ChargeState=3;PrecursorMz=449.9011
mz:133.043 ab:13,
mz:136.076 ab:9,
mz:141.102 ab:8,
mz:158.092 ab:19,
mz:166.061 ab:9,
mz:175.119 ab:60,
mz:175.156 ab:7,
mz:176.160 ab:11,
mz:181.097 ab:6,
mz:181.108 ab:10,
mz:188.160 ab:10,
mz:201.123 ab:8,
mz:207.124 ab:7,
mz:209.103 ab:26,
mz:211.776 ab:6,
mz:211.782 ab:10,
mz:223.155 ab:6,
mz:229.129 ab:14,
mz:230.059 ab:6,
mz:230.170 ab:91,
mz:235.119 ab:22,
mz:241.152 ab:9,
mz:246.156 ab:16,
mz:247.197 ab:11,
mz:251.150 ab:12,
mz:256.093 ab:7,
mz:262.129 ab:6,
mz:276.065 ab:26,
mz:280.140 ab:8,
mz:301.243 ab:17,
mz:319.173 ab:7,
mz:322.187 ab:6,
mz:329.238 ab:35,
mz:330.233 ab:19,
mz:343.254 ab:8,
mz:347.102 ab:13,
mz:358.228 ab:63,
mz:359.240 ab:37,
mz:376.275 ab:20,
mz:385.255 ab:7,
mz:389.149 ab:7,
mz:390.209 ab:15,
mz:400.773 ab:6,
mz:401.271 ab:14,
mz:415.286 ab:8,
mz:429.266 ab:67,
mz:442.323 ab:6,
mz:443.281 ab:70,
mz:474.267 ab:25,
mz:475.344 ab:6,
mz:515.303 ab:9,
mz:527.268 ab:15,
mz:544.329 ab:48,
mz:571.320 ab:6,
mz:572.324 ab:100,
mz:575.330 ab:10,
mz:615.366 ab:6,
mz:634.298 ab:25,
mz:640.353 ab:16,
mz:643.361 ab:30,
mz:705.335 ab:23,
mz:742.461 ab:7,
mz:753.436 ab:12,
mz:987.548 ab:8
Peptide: [+229.1629]-VNEAAC[+57.0215]DIAR
Assignment confidence: confident, 99%
Intensity explained: 56%; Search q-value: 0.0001; Neutral mass: 1346.681 Da; Order not shown by the fragments: none
Explained peaks: {"572.32": "b3", "230.17": "tag ion", "443.28": "b2", "175.12": "y1", "544.33": "a3", "359.24": "y3", "329.24": "b1", "643.36": "b4", "276.07": "C[+57.0215]D internal", "634.30": "y5", "474.27": "y4", "705.34": "y6", "158.09": "y1-17", "301.24": "a1", "246.16": "y2", "229.13": "y2-17", "133.04": "imm(C(cam))", "347.10": "AC[+57.0215]D internal", "415.29": "a2", "389.15": "C[+57.0215]DI internal", "615.37": "a4"}

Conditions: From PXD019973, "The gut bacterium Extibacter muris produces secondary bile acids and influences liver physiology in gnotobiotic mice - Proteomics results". Species: Mus musculus. The sample: material: liver. Protease for the digest: trypsin. Spectrometer: Q Exactive HF.